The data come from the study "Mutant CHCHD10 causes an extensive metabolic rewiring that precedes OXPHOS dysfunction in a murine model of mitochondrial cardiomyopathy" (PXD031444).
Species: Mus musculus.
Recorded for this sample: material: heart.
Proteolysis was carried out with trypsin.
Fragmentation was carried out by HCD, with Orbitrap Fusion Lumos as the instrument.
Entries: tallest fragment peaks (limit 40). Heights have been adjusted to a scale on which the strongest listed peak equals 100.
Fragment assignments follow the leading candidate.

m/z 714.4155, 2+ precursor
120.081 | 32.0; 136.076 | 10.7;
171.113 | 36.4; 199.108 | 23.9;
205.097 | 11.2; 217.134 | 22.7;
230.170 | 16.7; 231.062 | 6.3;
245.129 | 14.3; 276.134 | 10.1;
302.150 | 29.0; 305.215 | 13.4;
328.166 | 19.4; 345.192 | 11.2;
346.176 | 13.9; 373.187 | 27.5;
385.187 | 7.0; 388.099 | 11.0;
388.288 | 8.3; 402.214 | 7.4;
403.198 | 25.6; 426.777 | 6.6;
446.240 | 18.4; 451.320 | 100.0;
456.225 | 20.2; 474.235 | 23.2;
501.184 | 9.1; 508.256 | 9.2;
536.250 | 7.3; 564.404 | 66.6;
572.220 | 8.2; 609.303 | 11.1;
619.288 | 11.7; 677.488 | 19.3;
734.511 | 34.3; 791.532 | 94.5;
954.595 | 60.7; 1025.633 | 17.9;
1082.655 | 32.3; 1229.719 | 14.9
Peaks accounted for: 451.320 (y1 +K[+304.2071]); 564.404 (y2 +L); 677.488 (y3 +L); 734.511 (y4 +G); 791.532 (y5 +G); 954.595 (y6 +Y); 1025.633 (y7 +A); 1082.655 (y8 +G); 1229.719 (y9 +F); 199.108 (b2 +TP); 346.176 (b3 +F); 403.198 (b4 +G); 474.235 (b5 +A); 328.166 (b3-H2O); 385.187 (b4-H2O); 456.225 (b5-H2O); 619.288 (b6-H2O); 171.113 (a2); 446.240 (a5); 205.097 (FG internal); 217.134 (PF-CO internal); 245.129 (PF internal); 276.134 (FGA internal); 302.150 (PFG internal); 373.187 (PFGA internal); 536.250 (PFGAY internal); 120.081 (Imm-F); 136.076 (Imm-Y); 305.215 (whole tag)
Peptide matches:
#1 TPFGAYGGLLK[+304.2071] (almost certain, 99%)
Modified residues: a TMTpro tag on K11
Protein match: 3-ketoacyl-CoA thiolase, mitochondrial (Acaa2, Q8BWT1)
Measured neutral mass: 1426.816 Da